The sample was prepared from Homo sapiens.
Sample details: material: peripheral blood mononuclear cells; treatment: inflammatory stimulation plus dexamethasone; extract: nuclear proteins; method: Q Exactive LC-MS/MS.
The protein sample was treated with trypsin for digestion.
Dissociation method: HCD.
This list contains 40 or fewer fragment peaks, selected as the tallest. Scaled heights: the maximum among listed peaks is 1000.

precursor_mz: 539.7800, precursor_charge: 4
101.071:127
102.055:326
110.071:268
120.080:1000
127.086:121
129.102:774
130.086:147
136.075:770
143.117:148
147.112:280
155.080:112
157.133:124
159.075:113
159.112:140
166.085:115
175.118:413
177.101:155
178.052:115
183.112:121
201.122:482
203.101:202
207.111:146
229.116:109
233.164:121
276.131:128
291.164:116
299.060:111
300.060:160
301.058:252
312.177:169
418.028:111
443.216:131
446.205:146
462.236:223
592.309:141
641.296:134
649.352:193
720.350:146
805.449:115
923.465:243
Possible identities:
1. VM(ox)AGALEGDIFIGPKAEEHR: 0.65
2. VM(ox)AGALEGDLFIGPKAEEHR: 0.25
Peaks accounted for (best match):
m/z 175.118: y1 +R
m/z 312.177: y2 +H
m/z 641.296: y5 +AEE
m/z 923.465: y8 +GPK
m/z 462.236: y8²⁺
m/z 592.309: y10²⁺ +FI
m/z 446.205: b5
m/z 183.112: b2-CH4SO
m/z 102.055: Imm-E
m/z 110.071: Imm-H
m/z 120.080: Imm-F